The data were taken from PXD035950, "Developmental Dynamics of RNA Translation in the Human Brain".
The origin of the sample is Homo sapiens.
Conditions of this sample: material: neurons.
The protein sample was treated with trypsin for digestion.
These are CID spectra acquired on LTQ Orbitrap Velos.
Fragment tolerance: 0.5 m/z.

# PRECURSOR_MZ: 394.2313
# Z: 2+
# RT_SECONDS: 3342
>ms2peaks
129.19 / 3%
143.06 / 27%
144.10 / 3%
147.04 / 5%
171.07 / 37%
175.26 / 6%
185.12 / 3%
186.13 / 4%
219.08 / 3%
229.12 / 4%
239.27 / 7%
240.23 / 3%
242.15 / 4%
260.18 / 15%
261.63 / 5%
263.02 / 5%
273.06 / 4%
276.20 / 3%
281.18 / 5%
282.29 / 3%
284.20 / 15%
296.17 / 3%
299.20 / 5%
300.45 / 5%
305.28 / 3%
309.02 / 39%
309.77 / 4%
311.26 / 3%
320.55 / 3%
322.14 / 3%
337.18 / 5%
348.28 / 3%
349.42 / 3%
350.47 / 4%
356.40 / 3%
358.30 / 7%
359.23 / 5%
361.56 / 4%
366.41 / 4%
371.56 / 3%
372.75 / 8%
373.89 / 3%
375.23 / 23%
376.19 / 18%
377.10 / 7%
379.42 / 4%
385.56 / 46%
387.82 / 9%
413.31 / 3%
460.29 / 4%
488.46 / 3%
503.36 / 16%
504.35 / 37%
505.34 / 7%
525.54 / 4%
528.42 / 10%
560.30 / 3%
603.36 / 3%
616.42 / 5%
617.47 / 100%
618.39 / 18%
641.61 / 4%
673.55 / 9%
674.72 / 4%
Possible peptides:
1. GLIEDIK | 0.50
2. GLLEDLK | 0.50
Observed mass: 786.448 Da
Labelled peaks under the best match:
143.06,a2+
147.04,y1+
171.07,b2+
260.18,y2+
284.20,b3+
309.02,y5++
375.23,y3+
385.56,parent-H2O++
413.31,b4+
504.35,y4+
505.34,y4+ M+1
528.42,b5+
617.47,y5+
618.39,y5+ M+1